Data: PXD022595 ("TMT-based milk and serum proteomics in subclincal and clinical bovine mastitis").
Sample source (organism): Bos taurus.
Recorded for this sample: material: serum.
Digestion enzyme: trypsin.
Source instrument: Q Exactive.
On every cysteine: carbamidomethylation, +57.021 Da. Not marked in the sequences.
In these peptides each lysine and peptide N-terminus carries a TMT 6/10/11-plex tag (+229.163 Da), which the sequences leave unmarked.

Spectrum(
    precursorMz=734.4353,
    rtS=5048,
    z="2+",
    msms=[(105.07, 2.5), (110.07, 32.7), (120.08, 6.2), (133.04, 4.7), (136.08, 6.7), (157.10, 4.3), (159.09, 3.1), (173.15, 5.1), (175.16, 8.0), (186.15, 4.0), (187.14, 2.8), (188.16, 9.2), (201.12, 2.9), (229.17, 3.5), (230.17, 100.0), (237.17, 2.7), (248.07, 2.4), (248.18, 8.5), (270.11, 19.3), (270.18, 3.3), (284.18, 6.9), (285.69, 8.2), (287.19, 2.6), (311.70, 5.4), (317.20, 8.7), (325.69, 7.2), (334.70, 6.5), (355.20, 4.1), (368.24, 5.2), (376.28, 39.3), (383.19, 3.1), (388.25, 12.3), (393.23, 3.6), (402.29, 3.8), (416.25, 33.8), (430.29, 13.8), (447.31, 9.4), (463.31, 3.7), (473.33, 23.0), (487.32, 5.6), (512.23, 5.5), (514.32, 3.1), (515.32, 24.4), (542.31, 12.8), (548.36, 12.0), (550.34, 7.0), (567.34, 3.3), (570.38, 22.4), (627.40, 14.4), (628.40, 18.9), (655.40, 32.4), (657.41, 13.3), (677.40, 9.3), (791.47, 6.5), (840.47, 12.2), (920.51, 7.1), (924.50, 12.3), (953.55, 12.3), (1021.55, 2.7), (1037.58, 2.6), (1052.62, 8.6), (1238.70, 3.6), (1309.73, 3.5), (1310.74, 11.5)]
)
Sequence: WVLYETAK
Conf.: confident, 99%
Precursor mass error: +1.5 ppm; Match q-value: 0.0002; From protein: Ovarian and testicular apolipoprotein N (ApoN, Q68RU0); Position in protein: 164-171; Taxon: Bos taurus; Observed mass: 1466.856 Da
Peak labels: 136.08 Imm-Y; 159.09 Imm-W; 230.17 tag ion; 376.28 y1; 388.25 a1; 416.25 b1; 430.29 y2-NH3; 447.31 y2; 487.32 a2; 515.32 b2; 548.36 y3; 628.40 b3; 677.40 y4; 791.47 b4; 840.47 y5; 920.51 b5; 953.55 y6; 1021.55 b6; 1052.62 y7